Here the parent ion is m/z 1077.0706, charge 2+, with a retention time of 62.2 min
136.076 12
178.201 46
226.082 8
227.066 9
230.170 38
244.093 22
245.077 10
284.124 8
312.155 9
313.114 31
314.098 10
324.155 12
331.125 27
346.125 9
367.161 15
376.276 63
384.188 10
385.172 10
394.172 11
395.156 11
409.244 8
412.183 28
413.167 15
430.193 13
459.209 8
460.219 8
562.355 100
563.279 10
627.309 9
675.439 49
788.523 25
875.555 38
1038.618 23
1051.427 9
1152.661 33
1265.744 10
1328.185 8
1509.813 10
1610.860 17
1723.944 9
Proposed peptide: QDSVITDEINYSLIWK[TMT6plex], secure
Molecular formula: C95[13C]4H154N21[15N]O31 | Monoisotopic mass: 2152.1255 Da | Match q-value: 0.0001 | Organism: Mus musculus | Precursor neutral mass: 2152.127 Da
Peak identities:
562.355,y2
376.276,y1
675.439,y3
875.555,y5
230.170,intact tag
1152.661,y7
313.114,b3-18
412.183,b4-18
331.125,b3
788.523,y4
1038.618,y6
244.093,b2
1610.860,y11
413.167,b4-17
430.193,b4
136.076,imm(Y)
1265.744,y8
245.077,int. DE
314.098,b3-17
1509.813,y10
227.066,b2-17
346.125,int. TDE
1723.944,y12
459.209,int. ITDE
226.082,b2-18

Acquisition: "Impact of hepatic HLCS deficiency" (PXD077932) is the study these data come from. Organism: Mus musculus. Conditions of this sample: run type: fraction series; material: liver; genotype: Hlcs floxed; time: 24 h fasted; tmt mix: eGFP-injected control and iCre-injected Hlcs liver knockout; fraction: 1. The enzyme used for digestion was trypsin. Acquisition: HCD on Orbitrap Fusion Lumos.